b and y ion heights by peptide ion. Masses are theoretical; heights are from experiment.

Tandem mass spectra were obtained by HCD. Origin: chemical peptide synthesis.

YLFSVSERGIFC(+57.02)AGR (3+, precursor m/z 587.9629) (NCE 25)
277.155 (16) [b2]
424.223 (1) [b3]
576.783 (9) [y10^2]
610.277 (2) [y5]
626.317 (8) [y11^2]
669.833 (26) [y12^2]
743.367 (100) [y13^2]
799.909 (9) [y14^2]

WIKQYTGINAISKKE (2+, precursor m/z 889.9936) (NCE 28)
276.155 (20) [y2]
300.171 (16) [b2]
404.250 (7) [y3]
428.266 (6) [b3]
491.282 (22) [y4]
556.324 (21) [b4]
588.314 (1) [b10^2]
604.366 (6) [y5]
675.404 (4) [y6]
676.364 (5) [y12^2]
719.388 (12) [b5]
740.412 (100) [y13^2]
752.420 (3) [b13^2]
789.446 (9) [y7]
796.954 (15) [y14^2]
816.467 (33) [b14^2]
820.435 (4) [b6]
877.457 (2) [b7]
902.531 (2) [y8]
959.552 (12) [y9]
990.541 (6) [b8]
1060.600 (21) [y10]
1104.584 (2) [b9]
1175.621 (4) [b10]
1223.663 (28) [y11]
1288.705 (9) [b11]
1351.722 (21) [y12]
1375.737 (4) [b12]
1479.817 (12) [y13]
1503.832 (3) [b13]

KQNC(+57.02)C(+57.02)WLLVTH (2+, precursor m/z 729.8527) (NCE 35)
156.077 (100) [y1]
257.124 (62) [y2]
257.161 (4) [b2]
356.193 (14) [y3]
371.204 (3) [b3]
439.176 (3) [b6^2]
469.277 (9) [y4]
495.718 (2) [b7^2]
531.234 (2) [b4]
582.361 (4) [y5]
691.265 (4) [b5]
768.440 (2) [y6]
877.344 (8) [b6]
928.471 (1) [y7]
990.428 (10) [b7]
1088.502 (1) [y8]
1103.512 (9) [b8]
1202.581 (5) [b9]